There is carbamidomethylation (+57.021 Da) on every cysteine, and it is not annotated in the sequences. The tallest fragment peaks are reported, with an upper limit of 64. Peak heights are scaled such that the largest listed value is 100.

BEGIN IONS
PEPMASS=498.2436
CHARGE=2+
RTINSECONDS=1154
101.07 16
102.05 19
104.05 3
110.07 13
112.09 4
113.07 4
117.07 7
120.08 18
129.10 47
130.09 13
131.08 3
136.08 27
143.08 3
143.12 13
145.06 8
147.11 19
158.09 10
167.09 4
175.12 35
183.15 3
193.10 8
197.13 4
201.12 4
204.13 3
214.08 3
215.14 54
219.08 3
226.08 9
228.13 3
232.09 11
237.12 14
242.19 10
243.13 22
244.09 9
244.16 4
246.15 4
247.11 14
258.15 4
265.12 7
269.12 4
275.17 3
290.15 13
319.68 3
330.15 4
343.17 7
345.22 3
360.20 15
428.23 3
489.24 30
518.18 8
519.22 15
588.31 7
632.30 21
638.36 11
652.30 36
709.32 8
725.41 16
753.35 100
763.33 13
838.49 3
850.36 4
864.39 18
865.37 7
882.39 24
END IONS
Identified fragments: {"y1+ +R": 175.12, "y2+ +A": 246.15, "y3+ +N": 360.20, "y4+ +E": 489.24, "y5+ +Y": 652.30, "y6+ +T": 753.35, "y7+ +E": 882.39, "b2+ +LE": 243.13, "y1-NH3+": 158.09, "y3-NH3+": 343.17, "y7-H2O+": 864.39, "y7-NH3+": 865.37, "a2+": 215.14, "internal EN-H2O": 226.08, "internal TY-CO": 237.12, "internal EN": 244.09, "internal TY-H2O": 247.11, "internal TY": 265.12, "Imm-E": 102.05, "Imm-R-NH3": 112.09, "Imm-Y": 136.08}
Match: LETYENAR
Confidence: 0.99
Theoretical neutral mass: 994.4720 Da
Precursor error: +0.7 ppm
Intensity explained: 56%
Bonds covered: 7 of 7
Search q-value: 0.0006
Protein: Pre-mRNA-processing factor 6 (Prpf6, Q91YR7)
Taxon: Mus musculus
Measured neutral mass: 994.473 Da

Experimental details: The sample was taken from Mus musculus. Biotin-coupled circDmbt1 or control RNA probe bound to avidin magnetic beads, incubated with intestinal crypt protein extract; bound proteins eluted, silver stained and analysed by LC-MS/MS on a Q Exactive. The sample was digested using trypsin. These are HCD spectra acquired on Q Exactive.